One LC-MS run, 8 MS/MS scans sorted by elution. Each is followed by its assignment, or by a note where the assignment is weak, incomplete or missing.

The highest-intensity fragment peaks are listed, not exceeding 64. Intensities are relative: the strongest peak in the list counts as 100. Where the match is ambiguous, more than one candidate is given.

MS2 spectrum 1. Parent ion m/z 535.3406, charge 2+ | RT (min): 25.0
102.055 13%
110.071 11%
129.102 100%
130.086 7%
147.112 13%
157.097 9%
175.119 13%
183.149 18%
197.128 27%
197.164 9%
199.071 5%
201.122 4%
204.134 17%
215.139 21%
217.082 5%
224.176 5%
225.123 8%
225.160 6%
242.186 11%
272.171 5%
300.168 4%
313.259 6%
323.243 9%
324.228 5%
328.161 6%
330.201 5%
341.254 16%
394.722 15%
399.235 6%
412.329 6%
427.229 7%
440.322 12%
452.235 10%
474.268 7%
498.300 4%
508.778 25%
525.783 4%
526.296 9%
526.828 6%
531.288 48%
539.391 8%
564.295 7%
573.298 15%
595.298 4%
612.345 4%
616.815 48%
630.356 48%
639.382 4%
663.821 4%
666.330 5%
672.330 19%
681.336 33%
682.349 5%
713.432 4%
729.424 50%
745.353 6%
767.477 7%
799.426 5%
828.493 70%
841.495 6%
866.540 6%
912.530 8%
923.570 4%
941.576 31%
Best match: KLVVVGGGGVGK, 99%
Molecular formula: C48H88N14O13 | Calculated mass: 1068.6655 Da | Precursor mass error: +1.0 ppm | Measured neutral mass: 1068.667 Da
Explained peaks: 129.102 -> y1-H2O, 130.086 -> y1-NH3, 147.112 -> y1, 157.097 -> int(VG), 204.134 -> y2, 224.176 -> b2-H2O, 225.160 -> b2-NH3, 242.186 -> b2, 313.259 -> a3, 323.243 -> b3-H2O, 324.228 -> b3-NH3, 341.254 -> b3, 412.329 -> a4, 440.322 -> b4, 474.268 -> y6, 526.828 -> precursor-NH3 2+, 531.288 -> y7, 539.391 -> b5, 630.356 -> y8, 729.424 -> y9, 767.477 -> b9, 828.493 -> y10, 866.540 -> b10, 923.570 -> b11, 941.576 -> y11

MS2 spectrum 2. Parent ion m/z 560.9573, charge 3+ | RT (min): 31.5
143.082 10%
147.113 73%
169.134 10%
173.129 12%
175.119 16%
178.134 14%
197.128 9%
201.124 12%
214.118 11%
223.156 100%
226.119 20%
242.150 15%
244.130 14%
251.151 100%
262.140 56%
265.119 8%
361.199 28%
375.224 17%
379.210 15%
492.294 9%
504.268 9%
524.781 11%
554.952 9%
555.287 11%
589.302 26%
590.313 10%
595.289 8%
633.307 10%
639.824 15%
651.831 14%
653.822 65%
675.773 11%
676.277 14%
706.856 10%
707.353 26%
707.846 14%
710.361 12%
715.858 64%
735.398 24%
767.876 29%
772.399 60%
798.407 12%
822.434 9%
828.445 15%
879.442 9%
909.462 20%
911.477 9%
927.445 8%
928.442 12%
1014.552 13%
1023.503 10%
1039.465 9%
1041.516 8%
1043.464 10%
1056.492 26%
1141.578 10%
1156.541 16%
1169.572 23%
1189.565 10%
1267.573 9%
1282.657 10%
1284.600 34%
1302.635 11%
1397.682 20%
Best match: HLQLAVRN(+0.98)DEELN(+0.98)K, 90%
Molecular formula: C71H117N21O26 | Calculated mass: 1679.8479 Da | Precursor mass error: +1.3 ppm | Measured neutral mass: 1679.850 Da
Explained peaks: 147.113 -> y1, 223.156 -> a2, 242.150 -> int(LQ), 244.130 -> y2-H2O, 251.151 -> b2, 262.140 -> y2, 361.199 -> b3-H2O, 375.224 -> y3, 379.210 -> b3, 492.294 -> b4, 504.268 -> y4, 524.781 -> b9 2+, 554.952 -> precursor-H2O 3+, 555.287 -> precursor-NH3 3+, 589.302 -> b10 2+, 595.289 -> y10 2+, 633.307 -> y5, 651.831 -> y11 2+, 653.822 -> b11 2+, 706.856 -> y12-H2O 2+, 707.353 -> y12-NH3 2+, 710.361 -> b12 2+, 715.858 -> y12 2+, 767.876 -> b13 2+, 772.399 -> y13 2+, 1189.565 -> y10

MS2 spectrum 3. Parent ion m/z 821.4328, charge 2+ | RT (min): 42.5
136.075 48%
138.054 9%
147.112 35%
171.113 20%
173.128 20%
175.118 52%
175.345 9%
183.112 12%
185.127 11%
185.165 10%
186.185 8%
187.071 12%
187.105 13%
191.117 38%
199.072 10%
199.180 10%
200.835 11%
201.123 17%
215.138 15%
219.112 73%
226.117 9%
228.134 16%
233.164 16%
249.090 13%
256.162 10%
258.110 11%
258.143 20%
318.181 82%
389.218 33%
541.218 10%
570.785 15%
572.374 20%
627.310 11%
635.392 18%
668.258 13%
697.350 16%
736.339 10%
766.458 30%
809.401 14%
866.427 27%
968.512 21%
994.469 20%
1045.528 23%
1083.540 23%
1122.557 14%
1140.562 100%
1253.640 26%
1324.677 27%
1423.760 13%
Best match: AFVAIGDSN(+0.98)GHVGLGVK, 98%
Molecular formula: C73H116N20O23 | Calculated mass: 1640.8522 Da | Precursor mass error: -0.7 ppm | Measured neutral mass: 1640.851 Da
Explained peaks: 147.112 -> y1, 171.113 -> int(VA), 185.127 -> int(AI), 191.117 -> a2, 219.112 -> b2, 228.134 -> int(GLG), 318.181 -> b3, 389.218 -> b4, 570.785 -> y12 2+, 572.374 -> y6, 766.458 -> y8, 968.512 -> y10, 1083.540 -> y11, 1122.557 -> y12-H2O, 1140.562 -> y12, 1253.640 -> y13, 1324.677 -> y14, 1423.760 -> y15

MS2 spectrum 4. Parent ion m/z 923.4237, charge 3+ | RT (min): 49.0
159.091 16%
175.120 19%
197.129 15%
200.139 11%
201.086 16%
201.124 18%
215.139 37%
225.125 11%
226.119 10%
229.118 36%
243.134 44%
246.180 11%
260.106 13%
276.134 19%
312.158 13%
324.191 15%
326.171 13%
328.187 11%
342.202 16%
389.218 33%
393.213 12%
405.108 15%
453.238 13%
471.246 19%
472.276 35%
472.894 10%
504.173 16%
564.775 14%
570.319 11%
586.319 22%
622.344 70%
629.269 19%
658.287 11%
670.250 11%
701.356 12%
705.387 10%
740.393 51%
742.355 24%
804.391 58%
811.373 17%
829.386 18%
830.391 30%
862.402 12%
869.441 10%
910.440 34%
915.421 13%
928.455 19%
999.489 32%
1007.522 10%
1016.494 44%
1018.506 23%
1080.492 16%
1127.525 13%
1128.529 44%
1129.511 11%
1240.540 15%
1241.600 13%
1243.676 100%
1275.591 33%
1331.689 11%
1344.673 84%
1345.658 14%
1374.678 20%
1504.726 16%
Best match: AYHEQLSVAEITN(+0.98)AC(+57.02)FEPAN(+0.98)QM(+15.99)VK, 80%; AYHEQLSVAEITN(+0.98)AC(+57.02)FEPANQ(+0.98)M(+15.99)VK, 15%
These differ only in where the modification sits.
Measured neutral mass: 2767.249 Da
Explained peaks (best match): 246.180 -> y2, 393.213 -> y3, 564.775 -> b10 2+, 629.269 -> b5, 658.287 -> int(PAN(+0.98)QM(+15.99)V), 740.393 -> y7-CH4SO, 742.355 -> b6, 804.391 -> y7, 811.373 -> b7-H2O, 829.386 -> b7, 869.441 -> y8-CH4SO, 910.440 -> b8-H2O, 915.421 -> y8-H2O, 928.455 -> b8, 999.489 -> b9, 1080.492 -> y9, 1128.529 -> b10, 1240.540 -> y10, 1241.600 -> b11

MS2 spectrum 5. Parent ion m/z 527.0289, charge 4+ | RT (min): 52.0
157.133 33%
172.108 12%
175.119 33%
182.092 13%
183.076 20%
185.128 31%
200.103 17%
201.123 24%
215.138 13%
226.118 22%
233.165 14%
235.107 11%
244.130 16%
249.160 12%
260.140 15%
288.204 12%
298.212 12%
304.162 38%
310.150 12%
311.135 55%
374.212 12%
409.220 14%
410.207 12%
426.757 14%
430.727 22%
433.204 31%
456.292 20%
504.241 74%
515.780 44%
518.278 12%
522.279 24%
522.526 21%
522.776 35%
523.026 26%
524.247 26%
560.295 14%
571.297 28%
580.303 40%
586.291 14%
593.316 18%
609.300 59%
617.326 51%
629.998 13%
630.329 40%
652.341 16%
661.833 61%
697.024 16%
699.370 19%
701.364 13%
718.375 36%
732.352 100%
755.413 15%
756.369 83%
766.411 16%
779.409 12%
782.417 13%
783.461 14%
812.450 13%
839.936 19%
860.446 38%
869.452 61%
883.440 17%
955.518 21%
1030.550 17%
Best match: QN(+0.98)QIDKLYAGLKDLAEER, 60%; Q(+0.98)NQIDKLYAGLKDLAEER, 15%; QNQ(+0.98)IDKLYAGLKDLAEER, 10%
Measured neutral mass: 2104.086 Da
Explained peaks (best match): 175.119 -> y1, 304.162 -> y2, 430.727 -> y7 2+, 433.204 -> y3, 504.241 -> y4, 515.780 -> y9 2+, 522.526 -> precursor-H2O 4+, 522.776 -> precursor-NH3 4+, 523.026 -> precursor-NH3 4+ M+1, 617.326 -> y5, 732.352 -> y6, 860.446 -> y7, 955.518 -> y8-H2O, 1030.550 -> y9

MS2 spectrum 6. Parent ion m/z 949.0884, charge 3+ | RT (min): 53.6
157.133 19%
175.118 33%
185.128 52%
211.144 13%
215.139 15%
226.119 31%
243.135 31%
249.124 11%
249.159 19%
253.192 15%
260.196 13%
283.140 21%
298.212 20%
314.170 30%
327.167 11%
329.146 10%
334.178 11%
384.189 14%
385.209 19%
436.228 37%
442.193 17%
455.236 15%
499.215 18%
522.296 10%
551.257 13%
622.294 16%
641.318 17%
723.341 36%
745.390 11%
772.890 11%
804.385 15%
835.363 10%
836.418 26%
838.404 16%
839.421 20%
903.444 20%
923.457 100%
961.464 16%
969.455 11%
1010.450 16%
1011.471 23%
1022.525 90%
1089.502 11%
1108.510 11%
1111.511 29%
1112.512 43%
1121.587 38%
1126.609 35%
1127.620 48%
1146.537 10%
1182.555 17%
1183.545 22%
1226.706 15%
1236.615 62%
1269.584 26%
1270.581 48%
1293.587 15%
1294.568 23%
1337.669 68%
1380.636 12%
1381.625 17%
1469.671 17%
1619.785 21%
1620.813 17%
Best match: AFVHWYVGEGM(+15.99)EEGEFSEAREDLAA, 90%
Molecular formula: C126H177N31O43S | Calculated mass: 2844.2337 Da | Precursor mass error: +3.4 ppm | Measured neutral mass: 2844.243 Da
Explained peaks: 455.236 -> b4, 641.318 -> b5, 745.390 -> y7, 804.385 -> b6, 903.444 -> b7, 961.464 -> y9, 1089.502 -> b9, 1108.510 -> y10, 1146.537 -> b10, 1293.587 -> b11, 1294.568 -> y12

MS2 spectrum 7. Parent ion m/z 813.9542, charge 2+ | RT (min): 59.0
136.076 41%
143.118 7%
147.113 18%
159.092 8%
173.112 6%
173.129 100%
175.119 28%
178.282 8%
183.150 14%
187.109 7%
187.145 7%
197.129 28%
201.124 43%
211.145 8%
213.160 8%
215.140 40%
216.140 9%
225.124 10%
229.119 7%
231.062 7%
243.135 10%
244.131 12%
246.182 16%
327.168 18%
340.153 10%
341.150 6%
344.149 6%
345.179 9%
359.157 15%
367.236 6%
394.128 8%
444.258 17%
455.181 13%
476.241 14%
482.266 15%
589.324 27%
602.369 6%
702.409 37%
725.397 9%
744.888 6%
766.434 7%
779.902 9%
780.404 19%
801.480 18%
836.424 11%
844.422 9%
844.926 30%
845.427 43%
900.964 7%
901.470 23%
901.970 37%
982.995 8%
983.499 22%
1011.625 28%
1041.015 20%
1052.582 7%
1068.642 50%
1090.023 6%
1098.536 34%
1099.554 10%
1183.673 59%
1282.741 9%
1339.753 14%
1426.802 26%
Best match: TVSGVN(+0.98)GPLVILDN(+0.98)VK, 99%
Molecular formula: C72H123N17O25 | Calculated mass: 1625.8876 Da | Precursor mass error: +3.8 ppm | Measured neutral mass: 1625.894 Da
Explained peaks: 147.113 -> y1, 173.129 -> a2, 183.150 -> int(PL-CO), 187.109 -> int(VS), 201.124 -> b2, 211.145 -> int(PL), 213.160 -> int(LV), 229.119 -> int(LD), 231.062 -> int(DN(+0.98)), 244.131 -> int(VSG), 246.182 -> y2, 327.168 -> b4-H2O, 344.149 -> int(LDN(+0.98)), 345.179 -> b4, 359.157 -> int(SGVN(+0.98)), 367.236 -> int(GPLV), 444.258 -> b5, 476.241 -> y4, 589.324 -> y5, 702.409 -> y6, 801.480 -> y7, 1011.625 -> y9, 1068.642 -> y10, 1183.673 -> y11, 1282.741 -> y12, 1339.753 -> y13, 1426.802 -> y14

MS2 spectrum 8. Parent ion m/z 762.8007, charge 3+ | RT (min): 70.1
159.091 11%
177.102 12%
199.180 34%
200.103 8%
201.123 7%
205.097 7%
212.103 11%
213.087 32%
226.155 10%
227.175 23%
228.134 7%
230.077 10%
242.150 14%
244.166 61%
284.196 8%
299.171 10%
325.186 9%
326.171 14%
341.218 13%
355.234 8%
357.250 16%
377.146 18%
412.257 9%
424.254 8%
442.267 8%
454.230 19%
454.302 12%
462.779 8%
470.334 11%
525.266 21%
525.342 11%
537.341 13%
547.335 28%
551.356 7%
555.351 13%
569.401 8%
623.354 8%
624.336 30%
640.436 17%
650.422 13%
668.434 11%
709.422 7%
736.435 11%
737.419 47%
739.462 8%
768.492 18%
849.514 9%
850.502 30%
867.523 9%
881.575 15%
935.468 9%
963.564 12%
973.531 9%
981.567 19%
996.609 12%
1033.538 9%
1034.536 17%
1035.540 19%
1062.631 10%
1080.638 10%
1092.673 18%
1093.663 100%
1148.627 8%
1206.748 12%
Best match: LLAGVTIAQGGVLPN(+0.98)IQAVLLPK, 99%
Molecular formula: C106H184N26O29 | Calculated mass: 2285.3723 Da | Precursor mass error: +3.5 ppm | Measured neutral mass: 2285.380 Da
Explained peaks: 199.180 -> a2, 200.103 -> int(AQ), 201.123 -> int(VT), 213.087 -> int(PN(+0.98)), 226.155 -> y2-H2O, 227.175 -> b2, 228.134 -> int(AGV), 242.150 -> int(IQ), 244.166 -> y2, 284.196 -> int(AVL), 299.171 -> int(QAV), 326.171 -> int(LPN(+0.98)), 341.218 -> int(LAGV), 355.234 -> b4, 357.250 -> y3, 412.257 -> int(IQAV), 454.230 -> int(PN(+0.98)IQ), 454.302 -> b5, 470.334 -> y4, 525.266 -> int(PN(+0.98)IQA), 537.341 -> b6-H2O, 547.335 -> y10 2+, 555.351 -> b6, 569.401 -> y5, 624.336 -> int(PN(+0.98)IQAV), 640.436 -> y6, 650.422 -> b7-H2O, 668.434 -> b7, 768.492 -> y7, 849.514 -> b9-H2O, 850.502 -> b9-NH3, 867.523 -> b9, 881.575 -> y8, 963.564 -> b11-H2O, 981.567 -> b11, 996.609 -> y9, 1062.631 -> b12-H2O, 1080.638 -> b12, 1093.663 -> y10, 1206.748 -> y11

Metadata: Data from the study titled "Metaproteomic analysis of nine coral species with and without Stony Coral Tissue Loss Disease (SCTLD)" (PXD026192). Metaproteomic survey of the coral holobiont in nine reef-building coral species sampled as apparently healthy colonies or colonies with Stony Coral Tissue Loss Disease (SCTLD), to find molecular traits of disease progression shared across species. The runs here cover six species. Coral skeleton with tissue was lysed in 5% SDS by brushing and tip sonication, then reduced (DTT), alkylated (CAA) and trypsin-digested on micro S-traps; label-free bottom-up LC-MS/MS on an Orbitrap Fusion Lumos. enzyme=trypsin. Instrument used: Orbitrap Fusion Lumos.